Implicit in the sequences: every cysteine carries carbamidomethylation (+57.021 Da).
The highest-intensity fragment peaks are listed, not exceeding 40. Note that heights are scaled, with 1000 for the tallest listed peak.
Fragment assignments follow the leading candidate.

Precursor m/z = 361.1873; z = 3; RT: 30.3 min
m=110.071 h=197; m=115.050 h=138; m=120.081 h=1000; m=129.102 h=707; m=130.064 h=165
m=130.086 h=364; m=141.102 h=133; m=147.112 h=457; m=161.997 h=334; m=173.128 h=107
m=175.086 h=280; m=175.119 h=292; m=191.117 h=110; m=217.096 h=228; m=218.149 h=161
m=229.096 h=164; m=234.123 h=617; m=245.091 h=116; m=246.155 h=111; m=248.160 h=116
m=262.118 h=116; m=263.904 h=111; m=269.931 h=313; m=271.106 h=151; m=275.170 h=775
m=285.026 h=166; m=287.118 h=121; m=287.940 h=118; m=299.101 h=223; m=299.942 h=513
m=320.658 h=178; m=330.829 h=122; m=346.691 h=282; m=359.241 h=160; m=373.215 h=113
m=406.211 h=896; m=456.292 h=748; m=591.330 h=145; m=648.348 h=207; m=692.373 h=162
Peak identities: 147.112 y(1) +K, 218.149 y(2) +A, 275.170 y(3) +G, 406.211 y(4) +M, 648.348 y(5) +K(+114.04), 262.118 b(2) +NF, 129.102 y(1)-H2O, 130.086 y(1)-NH3, 245.091 b(2)-NH3, 234.123 a(2), 120.081 imm(F)
Peptide: NFATK(+114.04)MGAK [99%]
PTMs: a diglycine remnant of ubiquitin on K5
Monoisotopic mass: 1080.5386 Da
Precursor error: +1.3 ppm
Matched intensity: 47%
Cleavages seen: 6 of 8
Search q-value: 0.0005
Protein match: ATP-dependent 6-phosphofructokinase, muscle type (Pfkm, P47857)
Organism: Mus musculus

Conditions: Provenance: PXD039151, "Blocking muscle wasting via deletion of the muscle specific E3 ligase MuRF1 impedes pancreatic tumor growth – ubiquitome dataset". Sample species: Mus musculus. Conditions of this sample: material: tibialis anterior muscle (pooled); extract: diGly (K-ε-GG) ubiquitin remnant peptide enrichment. Digestion enzyme: trypsin. Fragmentation was carried out by HCD, with Orbitrap Fusion Lumos as the instrument.